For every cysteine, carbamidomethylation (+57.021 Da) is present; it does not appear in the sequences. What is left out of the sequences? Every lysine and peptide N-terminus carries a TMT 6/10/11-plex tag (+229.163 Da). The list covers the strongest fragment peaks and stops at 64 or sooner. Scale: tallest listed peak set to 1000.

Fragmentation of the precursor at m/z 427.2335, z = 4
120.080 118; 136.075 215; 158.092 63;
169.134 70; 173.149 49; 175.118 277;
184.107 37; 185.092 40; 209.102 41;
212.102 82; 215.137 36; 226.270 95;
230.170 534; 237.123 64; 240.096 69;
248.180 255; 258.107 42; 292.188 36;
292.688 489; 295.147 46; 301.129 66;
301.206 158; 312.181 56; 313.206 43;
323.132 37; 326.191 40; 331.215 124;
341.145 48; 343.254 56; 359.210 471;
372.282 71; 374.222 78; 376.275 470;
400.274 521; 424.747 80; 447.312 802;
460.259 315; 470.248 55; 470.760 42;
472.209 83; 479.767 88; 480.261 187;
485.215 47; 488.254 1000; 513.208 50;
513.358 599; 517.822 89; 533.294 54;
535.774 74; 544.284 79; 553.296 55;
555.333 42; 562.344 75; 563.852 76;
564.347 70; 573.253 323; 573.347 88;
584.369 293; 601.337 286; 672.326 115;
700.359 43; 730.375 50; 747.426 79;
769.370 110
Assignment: EELEQTYHAK (prob. 99%)
Monoisotopic mass: 1704.9088 Da; Precursor error: -2.3 ppm; Bonds covered: 9 of 9; Protein match: Lamin-B1 (LMNB1, P20700); Position in protein: 262-271; Species: Homo sapiens; Precursor neutral mass: 1704.905 Da
Fragment assignments: 376.28: y(1) +K, 447.31: y(2) +A, 584.37: y(3) +H, 292.69: y(3)++, 747.43: y(4) +Y, 374.22: y(4)++, 424.75: y(5)++ +T, 326.19: y(6)+++ +Q, 553.30: y(7)++ +E, 359.21: b(1) +E, 488.25: b(2) +E, 601.34: b(3) +L, 730.38: b(4) +E, 479.77: y(6)-H2O++, 480.26: y(6)-NH3++, 544.28: y(7)-H2O++, 470.25: b(2)-H2O, 331.22: a(1), 460.26: a(2), 573.35: a(3), 209.10: HA internal, 240.10: EQ-H2O internal, 258.11: EQ internal, 301.13: YH internal, 136.08: imm. Y, 230.17: intact tag

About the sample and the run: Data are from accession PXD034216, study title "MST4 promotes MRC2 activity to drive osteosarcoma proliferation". Species sampled: Homo sapiens. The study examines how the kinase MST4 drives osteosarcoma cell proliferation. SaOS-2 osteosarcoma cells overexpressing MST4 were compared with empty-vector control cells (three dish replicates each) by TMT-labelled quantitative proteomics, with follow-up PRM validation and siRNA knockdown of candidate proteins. Sample conditions: strain: SaOS-2; material: osteosarcoma cells; tmt mix: MST4 overexpression and empty vector control, three replicates each. The protease used was trypsin. Mass spectrometer Orbitrap Fusion, fragmentation HCD.